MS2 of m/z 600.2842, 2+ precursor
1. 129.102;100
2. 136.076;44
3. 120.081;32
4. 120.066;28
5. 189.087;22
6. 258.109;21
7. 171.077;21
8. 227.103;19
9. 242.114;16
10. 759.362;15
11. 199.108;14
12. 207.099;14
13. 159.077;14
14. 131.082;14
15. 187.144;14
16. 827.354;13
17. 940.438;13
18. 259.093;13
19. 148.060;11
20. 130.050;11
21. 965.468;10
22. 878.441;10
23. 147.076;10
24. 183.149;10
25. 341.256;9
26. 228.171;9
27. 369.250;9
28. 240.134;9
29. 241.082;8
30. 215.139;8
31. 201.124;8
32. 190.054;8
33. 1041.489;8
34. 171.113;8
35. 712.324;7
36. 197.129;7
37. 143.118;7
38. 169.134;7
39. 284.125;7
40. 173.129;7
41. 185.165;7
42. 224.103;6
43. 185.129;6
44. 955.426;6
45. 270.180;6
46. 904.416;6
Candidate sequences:
- ASTLDRDFSST (75%)
- ASTIDRDFSST (15%)
Peak labels for the first candidate:
m/z 120.066: y1
m/z 207.099: y2
m/z 712.324: y6
m/z 827.354: y7
m/z 940.438: y8
m/z 1041.489: y9
m/z 159.077: b2
m/z 759.362: b7
m/z 189.087: y2-H2O
m/z 242.114: b3-H2O
m/z 131.082: a2
m/z 120.081: Imm-F

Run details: Organism(s): Medicago x varia. No protease was used to prepare these peptides.